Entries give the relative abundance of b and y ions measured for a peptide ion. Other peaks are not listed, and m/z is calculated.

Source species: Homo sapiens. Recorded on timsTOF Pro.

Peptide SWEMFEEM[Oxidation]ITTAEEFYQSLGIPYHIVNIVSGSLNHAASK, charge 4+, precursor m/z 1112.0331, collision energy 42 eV
274.119: 64 = b2
403.161: 100 = b3
513.278: 55 = y5
534.202: 23 = b4
627.321: 30 = y6
681.270: 47 = b5
740.405: 15 = y7
810.313: 50 = b6
827.437: 52 = y8
884.458: 28 = y9
905.484: 47 = y17^2
939.355: 19 = b7
954.010: 4 = y18^2
971.490: 40 = y10
1010.552: 37 = y19^2
1039.063: 86 = y20^2
1086.391: 46 = b8
1139.121: 18 = y22^2
1199.475: 46 = b9
1203.150: 41 = y23^2
1284.682: 44 = y24^2
1297.686: 19 = y13
1300.522: 26 = b10
1401.570: 42 = b11

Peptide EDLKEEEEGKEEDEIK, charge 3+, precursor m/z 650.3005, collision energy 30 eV
245.077: 73 = b2
260.197: 78 = y2
358.161: 33 = b3
474.238: 51 = y8^2
594.275: 57 = b10^2
633.309: 42 = y5
667.802: 58 = y11^2
732.323: 52 = y12^2
744.341: 39 = b6
796.370: 35 = y13^2
845.352: 100 = b14^2
852.912: 57 = y14^2
873.384: 31 = b7
890.447: 31 = y7
947.468: 42 = y8
1002.426: 37 = b8
1463.638: 20 = y12

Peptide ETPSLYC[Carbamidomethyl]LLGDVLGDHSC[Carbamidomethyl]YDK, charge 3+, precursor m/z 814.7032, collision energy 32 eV
585.234: 7 = y4
683.291: 100 = y12^2
739.833: 65 = y13^2
957.922: 85 = y16^2
1014.464: 57 = y17^2
1106.506: 57 = y19^2
1365.574: 26 = y12

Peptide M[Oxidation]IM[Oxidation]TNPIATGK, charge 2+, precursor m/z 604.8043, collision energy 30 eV
261.127: 98 = b2
305.182: 82 = y3
376.219: 100 = y4
489.303: 50 = y5
509.210: 27 = b4
586.356: 60 = y6
623.253: 32 = b5
700.399: 68 = y7
720.305: 49 = b6
801.446: 81 = y8
833.390: 60 = b7
904.427: 40 = b8
948.482: 34 = y9
1061.566: 79 = y10

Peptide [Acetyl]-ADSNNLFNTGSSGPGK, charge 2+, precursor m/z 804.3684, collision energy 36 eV
532.273: 85 = y6
690.342: 100 = y8
804.352: 77 = b7
804.385: 89 = y9
1178.580: 51 = y12

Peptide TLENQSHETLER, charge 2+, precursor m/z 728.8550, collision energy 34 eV
304.162: 86 = y2
344.182: 68 = b3
417.246: 76 = y3
518.293: 69 = y4
586.283: 55 = b5
647.336: 45 = y5
673.315: 100 = b6
784.395: 93 = y6
810.374: 20 = b7
871.427: 70 = y7
939.417: 7 = b8
999.485: 37 = y8
1113.528: 38 = y9